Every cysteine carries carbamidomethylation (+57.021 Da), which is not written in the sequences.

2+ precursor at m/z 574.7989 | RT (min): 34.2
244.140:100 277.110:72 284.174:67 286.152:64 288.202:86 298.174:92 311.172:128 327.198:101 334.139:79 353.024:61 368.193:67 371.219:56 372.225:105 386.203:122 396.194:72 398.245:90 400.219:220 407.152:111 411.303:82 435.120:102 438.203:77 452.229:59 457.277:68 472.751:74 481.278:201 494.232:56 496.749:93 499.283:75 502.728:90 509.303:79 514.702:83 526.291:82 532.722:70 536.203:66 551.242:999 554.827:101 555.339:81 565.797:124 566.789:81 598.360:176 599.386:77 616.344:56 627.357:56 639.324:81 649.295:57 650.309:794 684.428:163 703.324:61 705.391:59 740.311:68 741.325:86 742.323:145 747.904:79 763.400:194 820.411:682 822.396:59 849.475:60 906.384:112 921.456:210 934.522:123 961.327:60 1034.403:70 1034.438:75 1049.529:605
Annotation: 311.172: b(4)-H2O; 368.193: b(5)-H2O; 386.203: b(5); 452.229: y(9)-H2O++; 481.278: b(6)-H2O; 496.749: y(10)++; 499.283: b(6); 551.242: y(5); 565.797: parent-H2O++; 598.360: b(7); 650.309: y(6); 763.400: y(7); 820.411: y(8); 921.456: y(9); 1049.529: y(11)
Top candidate: VGATGLVGGMMR
How sure: 0.99
Molecular formula: C47H85N15O14S2; Calculated monoisotopic mass: 1147.5842 Da; Mass error: -0.8 ppm; Share of listed intensity explained: 52%; Bond coverage: 7 of 11; Taxon: Caulobacter vibrioides; Measured neutral mass: 1147.583 Da; Order taken from the database: G8-R12

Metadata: Sample species: Caulobacter vibrioides NA1000. Sample details: strain: NA1000; medium: PYE. Digest: trypsin. The mass spectrometer was timsTOF Pro.